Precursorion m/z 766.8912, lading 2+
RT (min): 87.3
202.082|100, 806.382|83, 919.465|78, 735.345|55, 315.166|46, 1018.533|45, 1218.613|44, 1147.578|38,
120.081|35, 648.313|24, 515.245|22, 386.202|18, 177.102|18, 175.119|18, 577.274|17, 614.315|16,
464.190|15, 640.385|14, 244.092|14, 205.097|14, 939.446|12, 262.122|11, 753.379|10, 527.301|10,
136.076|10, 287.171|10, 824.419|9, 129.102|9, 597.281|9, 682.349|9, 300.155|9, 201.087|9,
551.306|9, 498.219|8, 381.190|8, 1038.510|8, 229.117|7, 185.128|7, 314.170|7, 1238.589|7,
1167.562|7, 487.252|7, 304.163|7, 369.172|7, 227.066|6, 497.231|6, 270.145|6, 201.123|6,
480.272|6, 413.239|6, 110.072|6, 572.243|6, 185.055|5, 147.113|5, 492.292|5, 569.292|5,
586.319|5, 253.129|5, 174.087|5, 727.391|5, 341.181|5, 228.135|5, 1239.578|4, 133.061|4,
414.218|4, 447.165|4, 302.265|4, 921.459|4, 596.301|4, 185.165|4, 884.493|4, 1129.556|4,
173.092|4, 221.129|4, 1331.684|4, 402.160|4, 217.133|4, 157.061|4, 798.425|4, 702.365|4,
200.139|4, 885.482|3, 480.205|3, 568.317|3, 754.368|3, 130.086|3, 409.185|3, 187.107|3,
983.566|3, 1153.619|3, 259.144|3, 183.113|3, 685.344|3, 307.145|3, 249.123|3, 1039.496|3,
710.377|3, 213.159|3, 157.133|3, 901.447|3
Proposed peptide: SNIAEVLASALC[Carbamidomethyl]ER
Match confidence: 99%
Close rivals: n/a
Precursor error: +0.9 ppm; From protein: Uncharacterized protein (Esi_0013_0050, D8LE73); Neutral mass: 1531.768 Da; Stretches of unproven order: S1-N2
Assignments:
ion	m/z
b2+	202.082
y7+	806.382
y8+	919.465
y6+	735.345
b3+	315.166
y9+	1018.533
y11+	1218.613
y10+	1147.578
y5+	648.313
b5+	515.245
b4+	386.202
y1+	175.119
y4+	577.274
b6+	614.315
y3+	464.190
a3+	287.171
b6-NH3+	597.281
int. AEV	300.155
int. AE	201.087
b5-NH3+	498.219
int. EV	229.117
int. IA	185.128
int. IAE	314.170
a5+	487.252
y2+	304.163
b4-NH3+	369.172
b5-H2O+	497.231
int. EV-CO	201.123
int. IAEV	413.239
b2-NH3+	185.055
a6+	586.319
a2+	174.087
b7+	727.391
int. NI	228.135
y3-NH3+	447.165
b6-H2O+	596.301
int. VL-CO	185.165
y10-H2O+	1129.556
int. AE-CO	173.092
int. NI-CO	200.139
b7-NH3+	710.377
int. VL	213.159
int. IA-CO	157.133
y8-H2O+	901.447

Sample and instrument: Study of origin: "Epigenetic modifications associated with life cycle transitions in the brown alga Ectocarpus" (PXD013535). The sample was taken from Ectocarpus siliculosus. Sample details: strain: Ec32; material: histones from isolated nuclei; extract: acid-extracted histones, SDS-PAGE gel band, protease digest. The peptides come from proteins digested with trypsin. Mass spectrometer Q Exactive HF-X, fragmentation HCD.